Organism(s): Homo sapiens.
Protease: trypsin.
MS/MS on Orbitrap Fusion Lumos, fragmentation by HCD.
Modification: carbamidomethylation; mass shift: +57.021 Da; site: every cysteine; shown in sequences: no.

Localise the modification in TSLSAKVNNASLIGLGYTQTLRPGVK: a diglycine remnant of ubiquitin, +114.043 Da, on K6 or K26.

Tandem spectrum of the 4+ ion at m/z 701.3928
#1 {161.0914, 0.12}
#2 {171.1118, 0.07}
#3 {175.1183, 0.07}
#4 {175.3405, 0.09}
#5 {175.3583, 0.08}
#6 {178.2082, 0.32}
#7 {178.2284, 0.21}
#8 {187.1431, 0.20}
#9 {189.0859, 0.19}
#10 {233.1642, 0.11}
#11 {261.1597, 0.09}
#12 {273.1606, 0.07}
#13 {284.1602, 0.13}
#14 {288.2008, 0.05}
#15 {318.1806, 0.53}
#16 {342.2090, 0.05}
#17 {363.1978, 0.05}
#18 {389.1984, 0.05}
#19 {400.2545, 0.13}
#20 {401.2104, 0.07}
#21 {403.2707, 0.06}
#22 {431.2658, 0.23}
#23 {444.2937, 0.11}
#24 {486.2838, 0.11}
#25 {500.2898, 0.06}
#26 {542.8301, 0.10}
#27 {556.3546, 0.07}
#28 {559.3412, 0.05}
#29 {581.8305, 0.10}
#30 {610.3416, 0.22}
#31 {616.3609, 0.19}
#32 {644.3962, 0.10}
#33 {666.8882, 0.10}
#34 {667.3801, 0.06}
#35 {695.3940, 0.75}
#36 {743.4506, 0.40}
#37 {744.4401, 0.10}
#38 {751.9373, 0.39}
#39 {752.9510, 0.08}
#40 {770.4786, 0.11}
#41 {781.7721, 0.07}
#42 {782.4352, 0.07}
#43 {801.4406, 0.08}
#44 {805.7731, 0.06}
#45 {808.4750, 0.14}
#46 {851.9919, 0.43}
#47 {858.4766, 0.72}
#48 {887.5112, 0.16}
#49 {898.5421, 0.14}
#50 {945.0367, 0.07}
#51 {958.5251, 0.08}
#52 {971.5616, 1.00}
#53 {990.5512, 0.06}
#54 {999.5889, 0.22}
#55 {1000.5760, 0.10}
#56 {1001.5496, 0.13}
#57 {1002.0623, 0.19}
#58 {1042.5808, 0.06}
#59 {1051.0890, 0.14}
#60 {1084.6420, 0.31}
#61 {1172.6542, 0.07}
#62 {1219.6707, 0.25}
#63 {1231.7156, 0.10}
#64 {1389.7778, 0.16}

The site of modification is K6; the peptide is TSLSAK(gg)VNNASLIGLGYTQTLRPGVK. Checked against y13^2+ at 695.3940, y14^2+ at 751.9373 and y16^2+ at 851.9919: K6 fits, no fit for K26.

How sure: 0.99
Ion assignments: 161.09 = a2; 189.09 = b2; 284.16 = b3-H2O; 389.20 = b4; 400.25 = y4; 401.21 = SAK(gg) internal; 556.35 = y5; 581.83 = y10^2+; 610.34 = y11^2+; 666.89 = y12^2+; 695.39 = y13^2+; 751.94 = y14^2+; 770.48 = y7; 781.77 = y21^3+; 801.44 = b7; 808.48 = y15^2+; 851.99 = y16^2+; 887.51 = y17^2+; 898.54 = y8; 999.59 = y9; 1001.55 = y19^2+; 1042.58 = y20-NH3^2+; 1051.09 = y20^2+; 1219.67 = y11; 1389.78 = y13